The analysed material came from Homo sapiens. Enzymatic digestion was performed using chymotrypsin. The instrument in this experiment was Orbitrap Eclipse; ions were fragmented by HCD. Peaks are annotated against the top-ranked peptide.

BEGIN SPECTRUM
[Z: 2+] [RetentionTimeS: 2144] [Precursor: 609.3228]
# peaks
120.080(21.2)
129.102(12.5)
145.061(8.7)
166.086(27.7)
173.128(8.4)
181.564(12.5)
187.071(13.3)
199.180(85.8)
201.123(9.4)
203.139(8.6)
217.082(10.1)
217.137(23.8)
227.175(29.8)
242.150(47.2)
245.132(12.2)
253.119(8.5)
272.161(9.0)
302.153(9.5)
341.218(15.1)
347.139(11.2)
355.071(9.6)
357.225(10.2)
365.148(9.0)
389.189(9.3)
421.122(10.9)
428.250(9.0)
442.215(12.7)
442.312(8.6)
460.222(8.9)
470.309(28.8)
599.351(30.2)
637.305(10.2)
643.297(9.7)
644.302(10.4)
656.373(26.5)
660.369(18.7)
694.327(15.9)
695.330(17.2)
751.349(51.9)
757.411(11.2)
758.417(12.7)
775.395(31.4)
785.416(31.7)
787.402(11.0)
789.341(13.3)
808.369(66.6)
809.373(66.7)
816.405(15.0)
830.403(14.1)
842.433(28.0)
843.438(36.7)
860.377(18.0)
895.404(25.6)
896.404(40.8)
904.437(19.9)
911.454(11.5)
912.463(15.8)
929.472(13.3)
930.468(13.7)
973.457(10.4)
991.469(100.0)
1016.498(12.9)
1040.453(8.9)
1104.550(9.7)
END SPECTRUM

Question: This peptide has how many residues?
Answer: The peptide has 13 residues.

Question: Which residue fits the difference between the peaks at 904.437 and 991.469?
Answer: Peak-to-peak difference 87.032; matches serine (S), residue mass 87.032.

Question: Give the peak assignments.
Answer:
* 199.180 = a2
* 203.139 = y2
* 227.175 = b2
* 660.369 = y8
* 775.395 = y9
* 904.437 = y10
* 973.457 = y11-H2O
* 991.469 = y11
* 1104.550 = y12

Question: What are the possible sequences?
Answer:
1. LLSEDGSGKGAAL | firm, 99%

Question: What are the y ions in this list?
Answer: y2, y8, y9, y10, y11 and y12.